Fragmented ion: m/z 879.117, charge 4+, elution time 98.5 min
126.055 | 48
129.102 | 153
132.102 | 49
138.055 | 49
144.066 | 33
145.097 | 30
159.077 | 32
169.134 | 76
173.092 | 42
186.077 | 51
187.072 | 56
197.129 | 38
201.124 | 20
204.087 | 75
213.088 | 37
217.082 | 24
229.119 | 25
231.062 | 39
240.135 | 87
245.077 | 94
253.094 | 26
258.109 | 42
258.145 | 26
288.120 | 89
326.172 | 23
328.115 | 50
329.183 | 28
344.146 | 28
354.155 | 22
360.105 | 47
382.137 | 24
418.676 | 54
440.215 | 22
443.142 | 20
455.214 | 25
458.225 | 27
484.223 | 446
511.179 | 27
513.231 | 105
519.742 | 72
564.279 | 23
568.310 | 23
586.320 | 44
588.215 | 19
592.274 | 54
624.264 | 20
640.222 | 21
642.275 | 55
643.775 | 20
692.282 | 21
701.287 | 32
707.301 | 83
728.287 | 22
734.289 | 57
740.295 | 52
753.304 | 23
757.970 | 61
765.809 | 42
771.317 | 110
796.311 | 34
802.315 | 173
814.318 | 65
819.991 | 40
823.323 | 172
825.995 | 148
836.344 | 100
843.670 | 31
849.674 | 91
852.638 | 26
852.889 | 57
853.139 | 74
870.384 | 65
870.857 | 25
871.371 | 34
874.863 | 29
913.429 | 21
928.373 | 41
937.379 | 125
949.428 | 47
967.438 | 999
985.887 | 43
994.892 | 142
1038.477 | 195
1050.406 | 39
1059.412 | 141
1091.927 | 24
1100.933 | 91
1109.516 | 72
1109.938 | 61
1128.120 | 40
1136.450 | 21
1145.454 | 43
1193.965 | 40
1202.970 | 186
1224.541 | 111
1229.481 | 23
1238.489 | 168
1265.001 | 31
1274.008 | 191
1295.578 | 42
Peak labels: no ion series assigned
Potential peptides: unknown
Precursor neutral mass: 3512.439 Da

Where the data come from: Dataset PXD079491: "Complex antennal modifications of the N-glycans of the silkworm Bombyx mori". The sample was taken from Bombyx mori. Experimental condition: extract: HILIC glycopeptide enrichment, trypsin in-solution digest. Proteins were subjected to digestion with trypsin. For these measurements the instrument was Q Exactive HF and fragmentation was done by HCD.